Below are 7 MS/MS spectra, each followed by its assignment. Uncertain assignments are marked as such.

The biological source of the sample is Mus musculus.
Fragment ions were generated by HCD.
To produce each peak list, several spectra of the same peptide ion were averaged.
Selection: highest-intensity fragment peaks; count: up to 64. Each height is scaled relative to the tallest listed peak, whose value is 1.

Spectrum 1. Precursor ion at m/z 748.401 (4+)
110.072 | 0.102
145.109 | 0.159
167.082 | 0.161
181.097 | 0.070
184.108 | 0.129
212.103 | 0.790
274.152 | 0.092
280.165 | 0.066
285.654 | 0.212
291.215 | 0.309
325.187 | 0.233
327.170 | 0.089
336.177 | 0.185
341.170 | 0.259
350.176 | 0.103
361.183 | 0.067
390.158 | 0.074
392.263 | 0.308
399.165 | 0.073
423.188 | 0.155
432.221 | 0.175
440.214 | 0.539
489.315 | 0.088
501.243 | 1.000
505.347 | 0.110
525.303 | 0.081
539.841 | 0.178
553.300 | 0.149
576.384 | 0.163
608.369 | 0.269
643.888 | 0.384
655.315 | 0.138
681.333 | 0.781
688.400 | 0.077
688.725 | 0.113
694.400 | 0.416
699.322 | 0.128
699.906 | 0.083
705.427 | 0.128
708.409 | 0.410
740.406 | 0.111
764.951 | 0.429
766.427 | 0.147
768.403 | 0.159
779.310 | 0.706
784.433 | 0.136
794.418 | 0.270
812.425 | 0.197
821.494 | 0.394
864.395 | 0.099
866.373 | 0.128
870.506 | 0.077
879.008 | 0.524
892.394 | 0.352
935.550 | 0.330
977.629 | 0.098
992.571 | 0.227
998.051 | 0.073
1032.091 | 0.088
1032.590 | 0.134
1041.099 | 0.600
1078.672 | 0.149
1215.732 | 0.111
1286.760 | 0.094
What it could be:
#1 (itraq4)-ESAS(ph)PTIPNLDLLEAHTK(itraq4)EALTK(itraq4), confident
Share of listed intensity explained: 73% | Cleavages seen: 19 of 22
Annotation: 110.072 -> Imm-H | 145.109 -> whole tag | 184.108 -> int PN-CO | 212.103 -> int PN | 274.152 -> b1 | 291.215 -> y1 | 325.187 -> int IPN | 361.183 -> b2 | 392.263 -> y2 | 432.221 -> b3 | 440.214 -> int PNLD | 489.315 -> y6 2+ | 501.243 -> b4-H3PO4 | 505.347 -> y3 | 539.841 -> y7 2+ | 553.300 -> int PNLDL | 576.384 -> y4 | 608.369 -> y8 2+ | 643.888 -> y9 2+ | 688.400 -> y5-NH3 | 694.400 -> y16 3+ | 705.427 -> y5 | 708.409 -> y10 2+ | 764.951 -> y11 2+ | 779.310 -> b6-H2O | 812.425 -> b7-H3PO4 | 821.494 -> y12 2+ | 879.008 -> y13 2+ | 892.394 -> b7-H2O | 935.550 -> y14 2+ | 977.629 -> y6 | 992.571 -> y15 2+ | 1032.091 -> y16-H2O 2+ | 1032.590 -> y16-NH3 2+ | 1041.099 -> y16 2+ | 1078.672 -> y7 | 1215.732 -> y8 | 1286.760 -> y9

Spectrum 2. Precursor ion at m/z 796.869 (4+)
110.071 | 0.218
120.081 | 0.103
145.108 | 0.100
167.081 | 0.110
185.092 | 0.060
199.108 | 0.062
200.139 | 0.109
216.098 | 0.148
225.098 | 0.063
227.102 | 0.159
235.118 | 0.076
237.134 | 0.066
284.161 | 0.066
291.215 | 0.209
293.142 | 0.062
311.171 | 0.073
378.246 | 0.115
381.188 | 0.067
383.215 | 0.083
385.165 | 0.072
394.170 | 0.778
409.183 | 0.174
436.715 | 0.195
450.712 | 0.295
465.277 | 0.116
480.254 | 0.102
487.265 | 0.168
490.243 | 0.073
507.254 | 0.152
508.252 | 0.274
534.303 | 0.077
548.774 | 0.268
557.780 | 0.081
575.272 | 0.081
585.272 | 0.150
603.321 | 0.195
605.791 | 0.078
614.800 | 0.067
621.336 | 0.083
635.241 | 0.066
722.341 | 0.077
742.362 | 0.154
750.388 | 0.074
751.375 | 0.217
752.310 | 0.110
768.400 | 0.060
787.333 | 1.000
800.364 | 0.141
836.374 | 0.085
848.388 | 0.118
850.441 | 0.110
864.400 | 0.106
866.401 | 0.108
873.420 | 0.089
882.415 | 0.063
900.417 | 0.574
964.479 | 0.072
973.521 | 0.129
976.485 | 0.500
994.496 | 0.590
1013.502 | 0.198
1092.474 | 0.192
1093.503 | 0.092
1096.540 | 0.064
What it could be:
#1 (itraq4)-THSDSDILTNIEDPSSHVPEFSS(ph)SSK(itraq4), likely
#2 (itraq4)-THSDSDILTNIEDPSSHVPEFS(ph)SSSK(itraq4), unlikely
Positional isomers that this scan does not fully resolve.
Annotation (best match): 110.071 -> Imm-H | 120.081 -> Imm-F | 145.108 -> whole tag | 167.081 -> int PS-H2O | 185.092 -> int PS | 199.108 -> int PE-CO | 216.098 -> int TN | 225.098 -> int HS | 227.102 -> int PE | 237.134 -> int HV | 291.215 -> y1 | 293.142 -> b4 2+ | 311.171 -> y5-H3PO4 2+ | 378.246 -> y2 | 383.215 -> b2 | 385.165 -> b6-H2O 2+ | 394.170 -> b6 2+ | 409.183 -> int PSSH | 450.712 -> b7 2+ | 465.277 -> y3 | 507.254 -> b8 2+ | 508.252 -> int PSSHV | 534.303 -> y4-H3PO4 | 548.774 -> b9-H2O 2+ | 557.780 -> b9 2+ | 585.272 -> b4 | 605.791 -> b10-H2O 2+ | 614.800 -> b10 2+ | 621.336 -> y5-H3PO4 | 751.375 -> y13-H3PO4 2+ | 768.400 -> y6-H3PO4 | 787.333 -> b6 | 800.364 -> y13 2+ | 900.417 -> b7 | 994.496 -> y8-H3PO4 | 1013.502 -> b8 | 1092.474 -> y8 | 1096.540 -> b9-H2O

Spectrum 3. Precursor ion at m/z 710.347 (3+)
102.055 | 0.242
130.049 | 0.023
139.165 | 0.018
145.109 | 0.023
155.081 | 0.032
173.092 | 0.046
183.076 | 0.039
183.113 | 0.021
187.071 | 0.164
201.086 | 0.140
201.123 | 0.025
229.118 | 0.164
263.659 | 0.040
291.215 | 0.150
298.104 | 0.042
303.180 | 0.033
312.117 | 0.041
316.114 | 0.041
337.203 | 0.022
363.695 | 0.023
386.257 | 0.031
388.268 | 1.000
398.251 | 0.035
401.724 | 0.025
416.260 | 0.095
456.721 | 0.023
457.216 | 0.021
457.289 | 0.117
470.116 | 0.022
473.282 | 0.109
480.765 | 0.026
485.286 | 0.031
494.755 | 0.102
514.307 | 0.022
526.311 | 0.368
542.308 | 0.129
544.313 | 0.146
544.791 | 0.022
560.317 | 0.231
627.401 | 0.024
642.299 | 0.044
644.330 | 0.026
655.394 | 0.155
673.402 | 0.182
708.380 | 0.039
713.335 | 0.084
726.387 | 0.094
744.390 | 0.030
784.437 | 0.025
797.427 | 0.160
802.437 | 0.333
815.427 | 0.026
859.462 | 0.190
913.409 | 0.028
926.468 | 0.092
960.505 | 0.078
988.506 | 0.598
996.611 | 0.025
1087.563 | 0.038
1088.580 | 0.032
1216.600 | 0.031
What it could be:
#1 (itraq4)-ASLGSLEGEVEAEASS(ph)PK(itraq4), probable
#2 (itraq4)-ASLGSLEGEVEAEAS(ph)SPK(itraq4), unlikely
Positional isomers that this scan does not fully resolve.
Share of listed intensity explained: 79% | Cleavages seen: 14 of 17
Annotation (best match): 102.055 -> Imm-E | 145.109 -> whole tag | 173.092 -> int EA-CO | 183.076 -> int EA-H2O | 183.113 -> int SL-H2O | 187.071 -> int EG | 201.086 -> int EA | 201.123 -> int SL | 229.118 -> int EV | 291.215 -> y1 | 298.104 -> int EGE-H2O | 303.180 -> b2 | 316.114 -> int EGE | 388.268 -> y2 | 398.251 -> b3-H2O | 416.260 -> b3 | 457.216 -> y7 2+ | 457.289 -> y3-H3PO4 | 473.282 -> b4 | 542.308 -> b5-H2O | 544.313 -> y4-H3PO4 | 560.317 -> b5 | 642.299 -> y4 | 655.394 -> b6-H2O | 673.402 -> b6 | 713.335 -> y5 | 744.390 -> y6-H3PO4 | 784.437 -> b7-H2O | 802.437 -> b7 | 815.427 -> y7-H3PO4 | 859.462 -> b8 | 913.409 -> y7 | 960.505 -> a9 | 988.506 -> b9 | 1087.563 -> b10 | 1088.580 -> b10 isotope | 1216.600 -> b11

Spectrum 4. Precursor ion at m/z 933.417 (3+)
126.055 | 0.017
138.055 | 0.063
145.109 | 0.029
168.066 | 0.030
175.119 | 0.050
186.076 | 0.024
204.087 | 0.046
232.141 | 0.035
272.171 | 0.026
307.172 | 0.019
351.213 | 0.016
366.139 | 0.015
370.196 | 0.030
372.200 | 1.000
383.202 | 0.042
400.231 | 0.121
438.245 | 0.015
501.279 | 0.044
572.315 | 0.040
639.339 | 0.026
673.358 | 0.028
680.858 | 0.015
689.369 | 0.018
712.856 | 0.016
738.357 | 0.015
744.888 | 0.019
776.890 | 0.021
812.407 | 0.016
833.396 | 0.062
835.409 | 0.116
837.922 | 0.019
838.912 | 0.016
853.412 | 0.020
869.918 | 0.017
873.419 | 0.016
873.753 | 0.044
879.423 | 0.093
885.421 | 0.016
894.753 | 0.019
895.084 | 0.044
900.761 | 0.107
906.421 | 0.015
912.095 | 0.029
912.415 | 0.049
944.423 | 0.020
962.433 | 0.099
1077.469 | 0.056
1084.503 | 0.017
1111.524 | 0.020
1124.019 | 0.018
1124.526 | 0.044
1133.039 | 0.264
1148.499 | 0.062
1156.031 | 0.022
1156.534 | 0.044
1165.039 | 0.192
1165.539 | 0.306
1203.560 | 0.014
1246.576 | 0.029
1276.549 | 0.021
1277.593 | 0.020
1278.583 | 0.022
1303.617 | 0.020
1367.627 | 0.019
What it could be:
#1 (itraq4)-SGT(ph)PPRPGSVTNM(ox)QADEC(cam)TATPQR, probable
Share of listed intensity explained: 74% | Cleavages seen: 12 of 23
Annotation: 145.109 -> whole tag | 175.119 -> y1 | 232.141 -> b1 | 351.213 -> int PPR | 372.200 -> b3-H3PO4 | 383.202 -> y3-NH3 | 400.231 -> y3 | 501.279 -> y4 | 572.315 -> y5 | 639.339 -> b12-H3PO4 2+ | 673.358 -> y6 | 712.856 -> b13-H3PO4 2+ | 776.890 -> b14-H3PO4 2+ | 812.407 -> b15-H3PO4 2+ | 833.396 -> y7 | 869.918 -> b16-H3PO4 2+ | 900.761 -> prec-H3PO4 3+ | 912.095 -> prec-CH4SO 3+ | 912.415 -> prec-CH4SO 3+ isotope | 944.423 -> y8-H2O | 962.433 -> y8 | 1077.469 -> y9 | 1133.039 -> y21-CH4SO 2+ | 1148.499 -> y10 | 1156.031 -> y21-H2O 2+ | 1156.534 -> y21-NH3 2+ | 1165.039 -> y21 2+ | 1165.539 -> y21 2+ isotope | 1276.549 -> y11

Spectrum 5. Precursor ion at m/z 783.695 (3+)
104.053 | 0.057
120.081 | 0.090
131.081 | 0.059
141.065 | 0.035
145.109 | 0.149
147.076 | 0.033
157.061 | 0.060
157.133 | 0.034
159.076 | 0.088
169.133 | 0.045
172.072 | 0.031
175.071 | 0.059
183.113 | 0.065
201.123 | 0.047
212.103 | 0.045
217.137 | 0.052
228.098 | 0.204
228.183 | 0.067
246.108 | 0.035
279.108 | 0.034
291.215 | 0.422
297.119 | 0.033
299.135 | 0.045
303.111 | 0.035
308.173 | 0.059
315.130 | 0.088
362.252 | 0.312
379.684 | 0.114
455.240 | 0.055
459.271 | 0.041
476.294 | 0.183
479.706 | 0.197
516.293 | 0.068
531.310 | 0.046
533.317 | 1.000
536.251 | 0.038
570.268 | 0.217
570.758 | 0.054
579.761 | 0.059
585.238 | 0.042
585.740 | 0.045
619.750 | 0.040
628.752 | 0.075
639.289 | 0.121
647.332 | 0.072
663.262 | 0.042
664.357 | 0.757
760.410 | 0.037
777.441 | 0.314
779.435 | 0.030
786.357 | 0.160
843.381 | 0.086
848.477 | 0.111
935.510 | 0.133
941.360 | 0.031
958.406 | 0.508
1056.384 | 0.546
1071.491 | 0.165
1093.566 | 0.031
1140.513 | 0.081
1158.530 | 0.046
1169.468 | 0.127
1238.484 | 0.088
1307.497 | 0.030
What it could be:
#1 (itraq4)-YFDS(ph)FGDLSSASAIMGNAK(itraq4), confident
Share of listed intensity explained: 82% | Cleavages seen: 14 of 18
Annotation: 104.053 -> Imm-M | 120.081 -> Imm-F | 131.081 -> int SA-CO | 141.065 -> int SA-H2O | 145.109 -> whole tag | 147.076 -> int SS-CO | 157.061 -> int SS-H2O | 159.076 -> int SA | 172.072 -> int GN | 175.071 -> int SS | 183.113 -> int LS-H2O | 201.123 -> int LS | 228.098 -> int SSA-H2O | 246.108 -> int SSA | 291.215 -> y1 | 303.111 -> int MGN | 308.173 -> b1 | 362.252 -> y2 | 455.240 -> b2 | 459.271 -> y3-NH3 | 476.294 -> y3 | 516.293 -> y4-NH3 | 533.317 -> y4 | 570.268 -> b3 | 639.289 -> b4-H3PO4 | 664.357 -> y5 | 760.410 -> y6-NH3 | 777.441 -> y6 | 786.357 -> b5-H3PO4 | 843.381 -> b6-H3PO4 | 848.477 -> y7 | 935.510 -> y8 | 941.360 -> b6 | 958.406 -> b7-H3PO4 | 1056.384 -> b7 | 1071.491 -> b8-H3PO4 | 1158.530 -> b9-H3PO4 | 1169.468 -> b8 | 1238.484 -> b9-H2O

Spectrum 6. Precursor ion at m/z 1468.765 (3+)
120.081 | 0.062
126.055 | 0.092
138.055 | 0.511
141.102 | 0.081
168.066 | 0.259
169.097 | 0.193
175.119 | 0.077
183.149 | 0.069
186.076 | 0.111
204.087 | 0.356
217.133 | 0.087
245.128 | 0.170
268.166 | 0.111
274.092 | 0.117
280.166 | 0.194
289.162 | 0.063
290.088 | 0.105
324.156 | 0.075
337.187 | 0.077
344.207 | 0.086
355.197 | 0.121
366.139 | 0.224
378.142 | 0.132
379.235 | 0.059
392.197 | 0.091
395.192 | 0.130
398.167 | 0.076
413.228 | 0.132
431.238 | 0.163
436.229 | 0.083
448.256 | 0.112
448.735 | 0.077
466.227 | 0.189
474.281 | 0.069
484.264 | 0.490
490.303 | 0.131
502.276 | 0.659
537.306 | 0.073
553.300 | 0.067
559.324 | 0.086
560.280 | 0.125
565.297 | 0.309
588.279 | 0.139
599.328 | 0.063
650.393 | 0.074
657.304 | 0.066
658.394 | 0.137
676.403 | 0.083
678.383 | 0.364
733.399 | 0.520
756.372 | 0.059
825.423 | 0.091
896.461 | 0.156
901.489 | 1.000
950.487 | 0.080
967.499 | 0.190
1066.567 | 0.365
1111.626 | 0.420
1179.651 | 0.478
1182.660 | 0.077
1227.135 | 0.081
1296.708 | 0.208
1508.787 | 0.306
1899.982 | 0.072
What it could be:
#1 (itraq4)-AQSAPPEAAVLPLS(ph)PLSVPAVSPTPFFPDGGAPIPAPSIFNR, unlikely
#2 (itraq4)-AQSAPPEAAVLPLSPLSVPAVS(ph)PTPFFPDGGAPIPAPSIFNR, unlikely
#3 (itraq4)-AQSAPPEAAVLPLSPLSVPAVSPT(ph)PFFPDGGAPIPAPSIFNR, unlikely
#4 (itraq4)-AQSAPPEAAVLPLSPLS(ph)VPAVSPTPFFPDGGAPIPAPSIFNR, unlikely
Positional isomers that this scan does not fully resolve.
Annotation (best match): 120.081 -> Imm-F | 141.102 -> int AP-CO | 169.097 -> int AP | 175.119 -> y1 | 217.133 -> int PF-CO | 245.128 -> int PF | 268.166 -> int VPA | 289.162 -> y2 | 324.156 -> int PPE | 344.207 -> b2 | 355.197 -> int SVPA | 378.142 -> int PLS(ph) | 379.235 -> int APIP | 392.197 -> int PFF | 395.192 -> int APPE | 398.167 -> int PDGGA | 413.228 -> b3-H2O | 431.238 -> b3 | 436.229 -> y3 | 466.227 -> int PPEAA | 474.281 -> a4 | 484.264 -> b4-H2O | 502.276 -> b4 | 553.300 -> int PAVSPT | 565.297 -> int PPEAAV | 588.279 -> int PLS(ph)PL | 599.328 -> b5 | 733.399 -> y6 | 825.423 -> b7 | 896.461 -> b8 | 901.489 -> y8 | 950.487 -> y18 2+ | 967.499 -> b9 | 1066.567 -> b10 | 1111.626 -> y10 | 1179.651 -> b11 | 1182.660 -> y11 | 1296.708 -> y13 | 1508.787 -> y15 | 1899.982 -> y18

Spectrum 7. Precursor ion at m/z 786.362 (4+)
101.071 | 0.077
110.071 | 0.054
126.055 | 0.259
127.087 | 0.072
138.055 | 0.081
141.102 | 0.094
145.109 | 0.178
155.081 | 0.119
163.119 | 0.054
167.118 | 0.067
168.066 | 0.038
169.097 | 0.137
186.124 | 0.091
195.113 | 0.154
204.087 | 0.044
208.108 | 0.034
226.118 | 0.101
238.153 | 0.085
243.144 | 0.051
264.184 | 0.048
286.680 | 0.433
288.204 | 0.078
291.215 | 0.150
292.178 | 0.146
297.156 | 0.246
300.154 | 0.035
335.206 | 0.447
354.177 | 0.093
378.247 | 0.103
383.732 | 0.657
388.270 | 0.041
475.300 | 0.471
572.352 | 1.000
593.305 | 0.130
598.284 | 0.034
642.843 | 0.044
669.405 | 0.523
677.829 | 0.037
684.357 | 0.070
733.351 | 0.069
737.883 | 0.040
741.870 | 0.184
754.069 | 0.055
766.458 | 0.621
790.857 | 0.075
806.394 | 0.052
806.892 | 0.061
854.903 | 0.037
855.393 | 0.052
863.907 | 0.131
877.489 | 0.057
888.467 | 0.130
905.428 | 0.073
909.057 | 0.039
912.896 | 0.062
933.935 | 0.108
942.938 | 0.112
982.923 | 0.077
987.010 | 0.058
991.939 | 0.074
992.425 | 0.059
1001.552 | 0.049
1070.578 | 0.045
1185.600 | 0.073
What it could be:
#1 (itraq4)-FPVREDLS(ph)DVT(ph)DEDTGPAQPPPPSK(itraq4), confident
Share of listed intensity explained: 75% | Cleavages seen: 9 of 24
Annotation: 101.071 -> Imm-Q | 127.087 -> int GP-CO | 141.102 -> int PA-CO | 145.109 -> whole tag | 155.081 -> int GP | 167.118 -> int PP-CO | 169.097 -> int PA | 195.113 -> int PP | 226.118 -> int QP | 238.153 -> y3 2+ | 264.184 -> a1 | 286.680 -> y4 2+ | 291.215 -> y1 | 292.178 -> b1 | 297.156 -> int PAQ | 335.206 -> y5 2+ | 354.177 -> int GPAQ | 378.247 -> y2 | 383.732 -> y6 2+ | 475.300 -> y3 | 572.352 -> y4 | 593.305 -> b9-H3PO4 2+ | 642.843 -> b10-H3PO4 2+ | 669.405 -> y5 | 733.351 -> b11-H3PO4 2+ | 766.458 -> y6 | 790.857 -> b12-H3PO4 2+ | 877.489 -> y7-NH3 | 888.467 -> b6 | 912.896 -> b14-H3PO4 2+ | 1001.552 -> b7 | 1070.578 -> b8-H3PO4 | 1185.600 -> b9-H3PO4